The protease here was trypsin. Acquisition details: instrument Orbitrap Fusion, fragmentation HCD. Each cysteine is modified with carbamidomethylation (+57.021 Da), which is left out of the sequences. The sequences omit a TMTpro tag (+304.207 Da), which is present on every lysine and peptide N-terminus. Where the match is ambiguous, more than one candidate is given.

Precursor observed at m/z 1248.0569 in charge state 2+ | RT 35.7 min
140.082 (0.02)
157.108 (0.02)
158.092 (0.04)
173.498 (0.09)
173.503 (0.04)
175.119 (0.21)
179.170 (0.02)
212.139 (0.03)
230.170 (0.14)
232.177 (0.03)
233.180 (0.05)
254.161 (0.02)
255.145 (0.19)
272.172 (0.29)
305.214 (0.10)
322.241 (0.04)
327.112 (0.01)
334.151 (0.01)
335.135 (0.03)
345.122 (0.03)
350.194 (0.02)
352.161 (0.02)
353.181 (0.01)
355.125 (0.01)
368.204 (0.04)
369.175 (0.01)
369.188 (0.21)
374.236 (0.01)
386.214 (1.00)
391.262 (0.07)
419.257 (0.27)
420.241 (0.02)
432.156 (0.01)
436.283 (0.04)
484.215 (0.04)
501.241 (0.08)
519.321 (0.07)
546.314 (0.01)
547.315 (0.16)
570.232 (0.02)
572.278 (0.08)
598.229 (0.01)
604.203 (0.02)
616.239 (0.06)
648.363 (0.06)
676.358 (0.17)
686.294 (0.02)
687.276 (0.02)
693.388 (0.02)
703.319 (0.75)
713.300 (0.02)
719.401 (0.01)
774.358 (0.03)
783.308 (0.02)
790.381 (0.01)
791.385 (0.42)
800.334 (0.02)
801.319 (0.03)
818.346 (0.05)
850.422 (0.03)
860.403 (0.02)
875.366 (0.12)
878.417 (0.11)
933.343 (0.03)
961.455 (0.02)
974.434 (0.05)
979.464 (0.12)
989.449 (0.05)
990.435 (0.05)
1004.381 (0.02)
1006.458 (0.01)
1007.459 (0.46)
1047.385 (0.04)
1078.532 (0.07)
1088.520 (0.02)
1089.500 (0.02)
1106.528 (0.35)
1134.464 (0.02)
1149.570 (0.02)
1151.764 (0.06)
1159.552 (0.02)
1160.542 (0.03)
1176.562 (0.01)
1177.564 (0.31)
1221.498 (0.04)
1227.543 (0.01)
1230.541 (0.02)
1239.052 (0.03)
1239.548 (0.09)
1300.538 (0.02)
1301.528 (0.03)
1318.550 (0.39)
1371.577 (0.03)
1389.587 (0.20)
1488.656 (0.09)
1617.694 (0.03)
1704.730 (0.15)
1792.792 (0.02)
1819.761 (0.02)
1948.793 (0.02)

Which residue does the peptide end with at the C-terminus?
That is arginine (R).

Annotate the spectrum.
175.119: y1 +R, 272.172: y2 +P, 386.214: y3 +N, 501.241: y4 +D, 572.278: y5 +A, 703.319: y6 +M, 818.346: y7 +D, 875.366: y8 +G, 974.434: y9 +V, 1134.464: y10 +C, 1221.498: y11 +S, 1318.550: y12 +P, 1389.587: y13 +A, 1488.656: y14 +V, 1617.694: y15 +E, 1704.730: y16 +S, 1819.761: y17 +D, 1948.793: y18 +E, 419.257: b1 +N, 547.315: b2 +Q, 676.358: b3 +E, 791.385: b4 +D, 878.417: b5 +S, 1007.459: b6 +E, 1106.528: b7 +V, 1177.564: b8 +A, 1792.792: b14, 157.108: y1-H2O, 158.092: y1-NH3, 254.161: y2-H2O, 255.145: y2-NH3, 368.204: y3-H2O, 369.188: y3-NH3, 484.215: y4-NH3, 686.294: y6-NH3, 800.334: y7-H2O, 801.319: y7-NH3, 1300.538: y12-H2O, 1301.528: y12-NH3, 1371.577: y13-H2O, 774.358: b4-NH3, 860.403: b5-H2O, 989.449: b6-H2O, 990.435: b6-NH3, 1088.520: b7-H2O, 1089.500: b7-NH3, 1159.552: b8-H2O, 1160.542: b8-NH3, 391.262: a1, 519.321: a2, 648.363: a3, 850.422: a5, 979.464: a6, 1078.532: a7, 1149.570: a8, 1239.052: precursor-H2O(2+), 1239.548: precursor-NH3(2+), 327.112: internal PSC-H2O, 345.122: internal PSC, 432.156: internal CVGD, 616.239: internal PSCVGD, 305.214: intact tag

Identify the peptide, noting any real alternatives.
NQEDSEVAPSCVGDMADNPR, 99%

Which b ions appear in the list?
b1, b2, b3, b4, b5, b6, b7, b8 and b14.

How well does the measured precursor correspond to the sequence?
A theoretical m/z of 1248.0585 puts the error at -1.3 ppm.

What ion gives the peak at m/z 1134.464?
The ion y10 accounts for m/z 1134.464: the last 10 residues (CVGDMADNPR), charge 1+.